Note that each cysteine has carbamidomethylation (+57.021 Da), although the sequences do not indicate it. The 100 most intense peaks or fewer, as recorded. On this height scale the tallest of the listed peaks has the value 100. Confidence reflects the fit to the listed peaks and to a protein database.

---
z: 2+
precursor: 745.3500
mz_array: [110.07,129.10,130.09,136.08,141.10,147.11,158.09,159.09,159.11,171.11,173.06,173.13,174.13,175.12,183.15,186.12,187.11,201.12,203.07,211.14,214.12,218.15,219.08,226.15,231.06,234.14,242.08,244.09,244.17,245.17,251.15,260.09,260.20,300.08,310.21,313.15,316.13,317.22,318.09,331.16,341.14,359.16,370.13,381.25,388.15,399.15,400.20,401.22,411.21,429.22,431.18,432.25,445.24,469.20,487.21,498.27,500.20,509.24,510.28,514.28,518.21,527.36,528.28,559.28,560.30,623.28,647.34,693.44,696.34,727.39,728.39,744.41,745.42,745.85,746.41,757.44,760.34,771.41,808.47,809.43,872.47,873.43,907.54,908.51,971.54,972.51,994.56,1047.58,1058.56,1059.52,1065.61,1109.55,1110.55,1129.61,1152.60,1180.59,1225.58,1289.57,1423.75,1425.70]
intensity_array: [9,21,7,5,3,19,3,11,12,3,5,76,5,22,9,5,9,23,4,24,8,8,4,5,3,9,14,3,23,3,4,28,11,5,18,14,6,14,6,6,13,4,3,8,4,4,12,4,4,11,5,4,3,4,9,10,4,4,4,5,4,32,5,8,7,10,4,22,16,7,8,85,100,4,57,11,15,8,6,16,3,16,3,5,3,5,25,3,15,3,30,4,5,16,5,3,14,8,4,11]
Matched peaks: 147.11 (y1), 234.14 (y2), 509.24 (y4), 623.28 (y5), 760.34 (y6), 873.43 (y7), 1059.52 (y9), 1289.57 (y11), 201.12 (b2), 431.18 (b4), 518.21 (b5), 129.10 (y1-18), 130.09 (y1-17), 445.24 (y4-64), 559.28 (y5-64), 696.34 (y6-64), 809.43 (y7-64), 1110.55 (y10-64), 1225.58 (y11-64), 500.20 (b5-18), 173.13 (a2), 300.08 (int DDS-18), 318.09 (int DDS), 110.07 (H immonium), 174.13 (a2+i)
Leading candidate: SLDDSVLHNM[Oxidation]QSK (0.99)
Modifications: oxidation on M10
Formula: C60H100N18O24S
Monoisotopic mass: 1488.6879 Da
Precursor error: -1.6 ppm
Cleavages seen: 9 of 12
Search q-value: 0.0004

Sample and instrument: The study's record names Spodoptera frugiperda and Trichoplusia ni. Recorded for this sample: strain: Sf21; material: cells; extract: tryptic peptides, high pH reversed-phase prefractionated; method: MaxQuant Andromeda peak list, HCD FTMS. Digestion of the proteins employed trypsin. Charge deconvolution was applied to those fragments whose charge was readable.